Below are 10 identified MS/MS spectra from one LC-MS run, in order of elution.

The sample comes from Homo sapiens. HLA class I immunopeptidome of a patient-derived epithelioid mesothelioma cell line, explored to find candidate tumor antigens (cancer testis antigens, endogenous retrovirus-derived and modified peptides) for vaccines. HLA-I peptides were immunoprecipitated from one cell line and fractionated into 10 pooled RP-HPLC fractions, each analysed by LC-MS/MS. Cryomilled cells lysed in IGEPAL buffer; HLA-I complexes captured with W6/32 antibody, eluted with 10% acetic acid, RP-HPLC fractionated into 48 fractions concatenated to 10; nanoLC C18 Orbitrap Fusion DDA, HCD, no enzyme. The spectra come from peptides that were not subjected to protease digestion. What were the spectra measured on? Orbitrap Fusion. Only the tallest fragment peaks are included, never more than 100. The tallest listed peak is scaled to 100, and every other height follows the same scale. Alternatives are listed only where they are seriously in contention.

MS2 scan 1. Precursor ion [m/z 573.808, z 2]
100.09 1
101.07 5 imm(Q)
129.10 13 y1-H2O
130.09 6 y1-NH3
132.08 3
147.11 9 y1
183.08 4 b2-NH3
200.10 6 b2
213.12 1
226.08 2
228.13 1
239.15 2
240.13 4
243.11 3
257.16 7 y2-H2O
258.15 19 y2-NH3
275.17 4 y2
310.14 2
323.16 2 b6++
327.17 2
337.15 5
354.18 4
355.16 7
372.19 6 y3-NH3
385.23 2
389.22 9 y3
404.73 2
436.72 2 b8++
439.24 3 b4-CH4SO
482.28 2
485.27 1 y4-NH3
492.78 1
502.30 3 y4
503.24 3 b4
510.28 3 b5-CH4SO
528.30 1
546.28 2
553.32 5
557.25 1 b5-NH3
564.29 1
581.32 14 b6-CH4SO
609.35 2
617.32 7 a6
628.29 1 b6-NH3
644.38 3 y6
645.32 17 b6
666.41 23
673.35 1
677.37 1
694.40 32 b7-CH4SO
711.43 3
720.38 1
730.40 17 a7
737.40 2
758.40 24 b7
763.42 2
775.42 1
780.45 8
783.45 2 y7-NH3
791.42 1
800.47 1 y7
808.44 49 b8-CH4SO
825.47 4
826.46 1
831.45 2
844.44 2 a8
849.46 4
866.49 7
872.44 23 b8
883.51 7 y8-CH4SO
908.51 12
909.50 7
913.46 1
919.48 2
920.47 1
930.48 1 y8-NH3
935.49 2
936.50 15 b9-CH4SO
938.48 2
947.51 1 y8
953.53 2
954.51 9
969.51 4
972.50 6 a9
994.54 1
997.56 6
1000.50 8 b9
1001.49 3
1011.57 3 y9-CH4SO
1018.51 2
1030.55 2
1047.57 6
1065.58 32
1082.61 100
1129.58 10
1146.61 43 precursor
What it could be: {"AQM(ox)RAAINQK": "99%"}
Calculated mass: 1145.5975 Da | Cleavages seen: 7 of 9 | Source protein: Transcription and mRNA export factor ENY2 (ENY2, Q9NPA8)

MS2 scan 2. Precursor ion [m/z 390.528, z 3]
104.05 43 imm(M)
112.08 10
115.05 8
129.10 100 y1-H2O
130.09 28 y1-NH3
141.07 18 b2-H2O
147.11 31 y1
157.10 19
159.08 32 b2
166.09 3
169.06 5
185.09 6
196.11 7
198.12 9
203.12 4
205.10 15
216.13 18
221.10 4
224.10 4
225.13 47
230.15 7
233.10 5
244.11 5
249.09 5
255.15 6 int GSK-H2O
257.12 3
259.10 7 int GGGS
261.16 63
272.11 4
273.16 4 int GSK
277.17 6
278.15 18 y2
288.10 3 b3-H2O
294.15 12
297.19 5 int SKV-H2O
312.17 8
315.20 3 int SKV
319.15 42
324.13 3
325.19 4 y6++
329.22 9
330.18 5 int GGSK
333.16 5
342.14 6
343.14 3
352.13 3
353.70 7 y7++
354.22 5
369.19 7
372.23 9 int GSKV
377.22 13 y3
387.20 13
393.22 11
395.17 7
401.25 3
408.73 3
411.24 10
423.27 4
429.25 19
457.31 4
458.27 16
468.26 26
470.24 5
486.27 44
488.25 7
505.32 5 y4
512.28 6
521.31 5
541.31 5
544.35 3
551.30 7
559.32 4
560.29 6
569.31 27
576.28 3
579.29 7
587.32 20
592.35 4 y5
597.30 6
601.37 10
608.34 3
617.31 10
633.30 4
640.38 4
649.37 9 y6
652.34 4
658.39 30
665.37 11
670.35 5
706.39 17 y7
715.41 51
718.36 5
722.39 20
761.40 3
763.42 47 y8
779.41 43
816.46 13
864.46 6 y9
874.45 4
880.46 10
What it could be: {"GTM(ox)TGGGSKVMK": "95%"}
Calculated mass: 1168.5580 Da | Cleavages seen: 10 of 11 | Source protein: Structural maintenance of chromosomes protein 4 (SMC4, Q9NTJ3)

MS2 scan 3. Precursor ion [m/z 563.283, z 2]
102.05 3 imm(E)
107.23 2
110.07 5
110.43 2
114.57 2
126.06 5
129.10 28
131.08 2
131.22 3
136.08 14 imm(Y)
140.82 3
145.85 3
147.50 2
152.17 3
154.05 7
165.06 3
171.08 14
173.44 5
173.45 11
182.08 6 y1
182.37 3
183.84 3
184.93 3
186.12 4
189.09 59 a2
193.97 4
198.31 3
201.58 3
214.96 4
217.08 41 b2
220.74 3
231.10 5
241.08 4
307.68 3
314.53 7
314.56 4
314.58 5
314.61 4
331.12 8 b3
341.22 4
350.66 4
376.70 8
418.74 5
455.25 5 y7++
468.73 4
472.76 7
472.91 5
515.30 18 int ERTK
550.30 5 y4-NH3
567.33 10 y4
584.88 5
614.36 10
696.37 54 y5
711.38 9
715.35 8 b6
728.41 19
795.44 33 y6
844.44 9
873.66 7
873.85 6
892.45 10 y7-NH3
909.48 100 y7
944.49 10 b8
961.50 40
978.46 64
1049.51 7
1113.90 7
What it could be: {"SENVERTKY": "99%"}
Calculated mass: 1124.5462 Da | Cleavages seen: 6 of 8 | Source protein: Protein TANC2 (TANC2, Q9HCD6)

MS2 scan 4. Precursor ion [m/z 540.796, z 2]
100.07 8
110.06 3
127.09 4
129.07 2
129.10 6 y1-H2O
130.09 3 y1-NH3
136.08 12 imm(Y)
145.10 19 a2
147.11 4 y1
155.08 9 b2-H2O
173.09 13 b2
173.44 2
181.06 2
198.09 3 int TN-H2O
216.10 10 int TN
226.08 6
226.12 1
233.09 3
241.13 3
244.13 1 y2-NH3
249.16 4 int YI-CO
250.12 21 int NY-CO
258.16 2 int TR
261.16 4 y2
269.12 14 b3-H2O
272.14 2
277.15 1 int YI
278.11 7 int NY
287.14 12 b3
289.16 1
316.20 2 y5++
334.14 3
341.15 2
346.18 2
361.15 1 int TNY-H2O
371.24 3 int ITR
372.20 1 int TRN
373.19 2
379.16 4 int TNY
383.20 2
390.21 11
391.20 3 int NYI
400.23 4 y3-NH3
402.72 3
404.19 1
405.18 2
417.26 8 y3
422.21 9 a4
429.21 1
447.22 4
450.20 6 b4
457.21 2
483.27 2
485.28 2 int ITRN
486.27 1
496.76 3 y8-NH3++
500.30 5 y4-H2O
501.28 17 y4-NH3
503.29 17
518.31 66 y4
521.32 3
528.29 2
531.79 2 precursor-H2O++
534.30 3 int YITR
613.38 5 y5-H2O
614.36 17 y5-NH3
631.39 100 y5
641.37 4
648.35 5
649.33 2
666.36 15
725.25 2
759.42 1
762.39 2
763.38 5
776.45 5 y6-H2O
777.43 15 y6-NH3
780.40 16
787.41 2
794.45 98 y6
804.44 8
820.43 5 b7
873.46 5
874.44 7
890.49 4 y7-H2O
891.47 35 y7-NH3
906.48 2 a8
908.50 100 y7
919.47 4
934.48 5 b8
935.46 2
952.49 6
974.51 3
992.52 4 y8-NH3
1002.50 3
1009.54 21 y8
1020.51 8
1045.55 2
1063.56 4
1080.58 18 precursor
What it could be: {"ATNYITRNK": "99%"}
Calculated mass: 1079.5724 Da | Cleavages seen: 8 of 8 | Source protein: Pescadillo homolog (PES1, O00541)

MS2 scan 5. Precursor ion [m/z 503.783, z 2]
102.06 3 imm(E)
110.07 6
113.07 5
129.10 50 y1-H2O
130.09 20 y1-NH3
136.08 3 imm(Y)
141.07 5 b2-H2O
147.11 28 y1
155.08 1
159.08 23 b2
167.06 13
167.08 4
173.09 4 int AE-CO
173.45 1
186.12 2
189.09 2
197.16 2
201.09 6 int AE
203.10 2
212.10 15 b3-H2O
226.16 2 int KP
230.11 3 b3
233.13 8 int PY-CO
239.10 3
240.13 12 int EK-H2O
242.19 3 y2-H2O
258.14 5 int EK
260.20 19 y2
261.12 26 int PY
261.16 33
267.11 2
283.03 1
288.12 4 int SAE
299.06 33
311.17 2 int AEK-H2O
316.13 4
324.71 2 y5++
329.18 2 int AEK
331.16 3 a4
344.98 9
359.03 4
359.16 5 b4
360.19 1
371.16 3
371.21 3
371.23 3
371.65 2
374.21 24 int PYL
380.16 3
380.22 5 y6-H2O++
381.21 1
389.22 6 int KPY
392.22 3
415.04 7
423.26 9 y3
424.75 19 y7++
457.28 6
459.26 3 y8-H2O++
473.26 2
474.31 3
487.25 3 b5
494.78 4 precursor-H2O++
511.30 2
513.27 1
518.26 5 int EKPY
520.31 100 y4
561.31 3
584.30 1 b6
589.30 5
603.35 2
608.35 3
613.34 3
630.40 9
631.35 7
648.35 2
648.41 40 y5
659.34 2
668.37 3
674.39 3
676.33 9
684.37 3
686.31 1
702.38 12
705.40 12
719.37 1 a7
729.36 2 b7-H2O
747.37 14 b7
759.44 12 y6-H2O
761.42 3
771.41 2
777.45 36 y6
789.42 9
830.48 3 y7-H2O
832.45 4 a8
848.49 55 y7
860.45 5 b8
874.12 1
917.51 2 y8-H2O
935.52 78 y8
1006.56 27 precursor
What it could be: {"ASAEKPYLK": "99%"}
Calculated mass: 1005.5495 Da | Cleavages seen: 8 of 8 | Source protein: Protein FAM83A (FAM83A, Q86UY5)

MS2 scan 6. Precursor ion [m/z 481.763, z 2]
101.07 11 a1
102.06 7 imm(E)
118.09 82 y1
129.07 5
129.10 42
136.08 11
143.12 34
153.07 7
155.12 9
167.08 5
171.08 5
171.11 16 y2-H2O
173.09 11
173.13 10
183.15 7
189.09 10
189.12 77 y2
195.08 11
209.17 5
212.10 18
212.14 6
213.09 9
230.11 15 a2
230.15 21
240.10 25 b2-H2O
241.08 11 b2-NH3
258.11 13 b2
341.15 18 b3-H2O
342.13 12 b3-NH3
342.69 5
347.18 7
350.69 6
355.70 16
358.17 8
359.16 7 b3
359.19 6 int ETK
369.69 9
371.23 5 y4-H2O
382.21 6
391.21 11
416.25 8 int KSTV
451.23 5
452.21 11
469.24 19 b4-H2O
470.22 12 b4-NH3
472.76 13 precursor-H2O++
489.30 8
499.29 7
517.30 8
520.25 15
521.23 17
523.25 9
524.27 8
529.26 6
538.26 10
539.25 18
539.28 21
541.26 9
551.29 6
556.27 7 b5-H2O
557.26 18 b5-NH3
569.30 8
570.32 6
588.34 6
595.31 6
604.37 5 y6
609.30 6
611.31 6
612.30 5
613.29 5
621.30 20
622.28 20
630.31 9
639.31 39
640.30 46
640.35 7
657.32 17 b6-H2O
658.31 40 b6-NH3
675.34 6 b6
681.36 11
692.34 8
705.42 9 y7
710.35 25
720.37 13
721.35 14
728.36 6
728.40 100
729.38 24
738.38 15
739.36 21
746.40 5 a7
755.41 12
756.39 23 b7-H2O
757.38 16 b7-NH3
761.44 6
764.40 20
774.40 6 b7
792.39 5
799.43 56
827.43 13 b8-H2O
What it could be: {"QETKSTVAV": "99%"}
Calculated mass: 961.5080 Da | Cleavages seen: 5 of 8 | Source protein: Inositol 1,4,5-trisphosphate-gated calcium channel ITPR3 (ITPR3, Q14573)

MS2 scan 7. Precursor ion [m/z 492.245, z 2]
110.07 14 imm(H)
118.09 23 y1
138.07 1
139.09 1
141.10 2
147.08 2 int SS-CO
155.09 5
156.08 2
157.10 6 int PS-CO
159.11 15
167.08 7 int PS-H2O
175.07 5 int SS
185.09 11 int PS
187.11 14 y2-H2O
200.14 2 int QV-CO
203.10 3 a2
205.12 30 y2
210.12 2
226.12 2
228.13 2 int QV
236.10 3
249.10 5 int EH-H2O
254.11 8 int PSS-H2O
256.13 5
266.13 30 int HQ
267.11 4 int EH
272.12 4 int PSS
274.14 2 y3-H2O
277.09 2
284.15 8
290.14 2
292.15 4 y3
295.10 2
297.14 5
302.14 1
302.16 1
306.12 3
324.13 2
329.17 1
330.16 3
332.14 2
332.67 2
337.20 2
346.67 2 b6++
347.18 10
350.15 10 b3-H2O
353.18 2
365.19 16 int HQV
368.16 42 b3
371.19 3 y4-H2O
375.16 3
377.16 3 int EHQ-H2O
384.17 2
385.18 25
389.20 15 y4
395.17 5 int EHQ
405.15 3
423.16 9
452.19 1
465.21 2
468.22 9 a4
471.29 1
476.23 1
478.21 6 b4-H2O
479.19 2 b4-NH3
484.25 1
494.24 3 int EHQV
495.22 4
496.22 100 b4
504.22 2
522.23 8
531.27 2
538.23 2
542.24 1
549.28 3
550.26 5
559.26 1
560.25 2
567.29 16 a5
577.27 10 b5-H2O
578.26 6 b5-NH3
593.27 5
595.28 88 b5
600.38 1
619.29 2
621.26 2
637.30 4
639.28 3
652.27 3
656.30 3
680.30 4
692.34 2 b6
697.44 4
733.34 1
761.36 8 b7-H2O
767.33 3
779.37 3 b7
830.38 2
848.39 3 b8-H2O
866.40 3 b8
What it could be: {"TEHQVPSSV": "99%"}
Calculated mass: 982.4720 Da | Cleavages seen: 6 of 8 | Source protein: Cordon-bleu protein-like 1 (COBLL1, Q53SF7)

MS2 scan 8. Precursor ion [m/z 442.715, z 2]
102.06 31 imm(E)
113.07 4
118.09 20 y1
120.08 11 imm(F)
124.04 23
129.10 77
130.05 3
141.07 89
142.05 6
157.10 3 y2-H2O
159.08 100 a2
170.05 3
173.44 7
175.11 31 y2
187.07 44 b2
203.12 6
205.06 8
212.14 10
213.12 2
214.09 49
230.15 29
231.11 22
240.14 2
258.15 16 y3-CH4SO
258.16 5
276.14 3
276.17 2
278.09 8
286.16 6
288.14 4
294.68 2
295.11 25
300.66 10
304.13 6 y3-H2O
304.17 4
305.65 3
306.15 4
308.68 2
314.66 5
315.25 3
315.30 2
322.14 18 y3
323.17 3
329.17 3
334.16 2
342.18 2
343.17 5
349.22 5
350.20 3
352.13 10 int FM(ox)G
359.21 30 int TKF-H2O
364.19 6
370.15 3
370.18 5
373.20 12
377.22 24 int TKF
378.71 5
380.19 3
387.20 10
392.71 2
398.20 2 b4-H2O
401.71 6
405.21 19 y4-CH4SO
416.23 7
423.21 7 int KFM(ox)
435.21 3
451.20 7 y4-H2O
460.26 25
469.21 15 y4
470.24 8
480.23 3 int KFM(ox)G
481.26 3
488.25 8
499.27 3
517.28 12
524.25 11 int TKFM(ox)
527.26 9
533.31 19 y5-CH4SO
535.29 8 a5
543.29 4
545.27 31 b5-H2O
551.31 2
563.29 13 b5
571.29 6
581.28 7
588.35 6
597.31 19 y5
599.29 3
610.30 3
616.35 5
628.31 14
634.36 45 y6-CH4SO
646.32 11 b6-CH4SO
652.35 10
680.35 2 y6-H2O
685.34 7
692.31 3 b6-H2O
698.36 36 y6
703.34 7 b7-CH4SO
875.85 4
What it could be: {"GETKFM(ox)GV": "99%"}
Calculated mass: 883.4110 Da | Cleavages seen: 6 of 7 | Source protein: DNA polymerase beta (POLB, P06746)

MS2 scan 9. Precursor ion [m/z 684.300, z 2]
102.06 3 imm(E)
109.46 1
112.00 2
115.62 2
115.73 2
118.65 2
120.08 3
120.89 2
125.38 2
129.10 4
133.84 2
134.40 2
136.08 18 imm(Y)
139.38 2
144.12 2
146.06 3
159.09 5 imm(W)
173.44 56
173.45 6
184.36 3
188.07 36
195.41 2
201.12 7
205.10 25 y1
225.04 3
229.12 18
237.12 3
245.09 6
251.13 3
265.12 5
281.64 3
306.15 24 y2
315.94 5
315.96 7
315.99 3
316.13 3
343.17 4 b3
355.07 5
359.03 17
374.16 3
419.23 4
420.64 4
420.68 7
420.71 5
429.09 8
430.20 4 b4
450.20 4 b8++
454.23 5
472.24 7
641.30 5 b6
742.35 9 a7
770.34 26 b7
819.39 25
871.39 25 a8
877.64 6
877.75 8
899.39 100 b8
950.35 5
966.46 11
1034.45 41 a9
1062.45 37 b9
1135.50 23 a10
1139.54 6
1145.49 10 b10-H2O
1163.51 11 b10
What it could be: {"GERSPNEEYTW": "99%"}
Calculated mass: 1366.5790 Da | Cleavages seen: 7 of 10 | Source protein: Kinesin-like protein KIF11 (KIF11, P52732)

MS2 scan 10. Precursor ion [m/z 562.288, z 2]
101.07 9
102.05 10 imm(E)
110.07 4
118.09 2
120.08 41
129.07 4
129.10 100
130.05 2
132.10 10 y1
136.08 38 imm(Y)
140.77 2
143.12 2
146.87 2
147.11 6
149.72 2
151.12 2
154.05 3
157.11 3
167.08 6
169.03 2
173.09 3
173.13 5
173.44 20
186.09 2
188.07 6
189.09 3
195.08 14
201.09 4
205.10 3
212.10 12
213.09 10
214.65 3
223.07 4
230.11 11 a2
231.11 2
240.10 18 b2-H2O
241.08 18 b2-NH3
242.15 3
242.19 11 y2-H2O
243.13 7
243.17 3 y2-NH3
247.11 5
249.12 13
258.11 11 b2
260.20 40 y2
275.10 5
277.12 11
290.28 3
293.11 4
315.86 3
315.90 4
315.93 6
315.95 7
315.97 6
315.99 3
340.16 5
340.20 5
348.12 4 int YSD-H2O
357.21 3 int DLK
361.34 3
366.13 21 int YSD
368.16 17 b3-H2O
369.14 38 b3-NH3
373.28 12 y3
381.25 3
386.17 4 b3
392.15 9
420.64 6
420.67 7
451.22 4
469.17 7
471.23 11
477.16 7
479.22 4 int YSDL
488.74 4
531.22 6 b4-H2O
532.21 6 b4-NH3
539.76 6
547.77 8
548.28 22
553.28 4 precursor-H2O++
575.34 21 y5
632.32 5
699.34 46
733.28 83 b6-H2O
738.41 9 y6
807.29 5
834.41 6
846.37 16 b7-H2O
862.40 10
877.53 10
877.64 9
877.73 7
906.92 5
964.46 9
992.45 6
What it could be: {"QEQYSDLKI": "99%"}
Calculated mass: 1122.5557 Da | Cleavages seen: 6 of 8 | Source protein: Rabankyrin-5 (ANKFY1, Q9P2R3)